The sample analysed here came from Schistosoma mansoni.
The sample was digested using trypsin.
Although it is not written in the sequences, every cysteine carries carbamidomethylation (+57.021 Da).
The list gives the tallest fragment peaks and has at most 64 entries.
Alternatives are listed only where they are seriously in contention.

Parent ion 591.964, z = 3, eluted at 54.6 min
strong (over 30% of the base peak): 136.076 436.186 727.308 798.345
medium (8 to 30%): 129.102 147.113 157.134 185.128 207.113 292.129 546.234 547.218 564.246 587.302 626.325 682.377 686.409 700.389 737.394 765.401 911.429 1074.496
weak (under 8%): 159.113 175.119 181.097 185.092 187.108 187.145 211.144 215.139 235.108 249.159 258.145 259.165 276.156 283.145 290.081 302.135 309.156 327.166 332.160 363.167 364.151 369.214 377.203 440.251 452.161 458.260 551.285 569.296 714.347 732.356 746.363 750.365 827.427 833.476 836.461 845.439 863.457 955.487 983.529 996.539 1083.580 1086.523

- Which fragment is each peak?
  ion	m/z
imm Y	136.076
y6	798.345
y5	727.308
y3	436.186
y7	911.429
y4-17	547.218
b2	185.128
y4	564.246
a2	157.134
y1-18	129.102
b7	700.389
y4-18	546.234
y8	1074.496
y1	147.113
internal YQ	292.129
b7-18	682.377
internal AY-28	207.113
b8	863.457
b8-18	845.439
y2	276.156
y2-18	258.145
internal AEY	364.151
internal TAE	302.135
internal CE	290.081
internal LT-28	187.145
internal AY	235.108
internal YQC	452.161
internal LT	215.139
internal AYQ	363.167

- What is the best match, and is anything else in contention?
  IALTTAEYLAYQCEK
Probability correct: 99%
Also possible: none close

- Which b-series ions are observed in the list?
  b2, b7 and b8.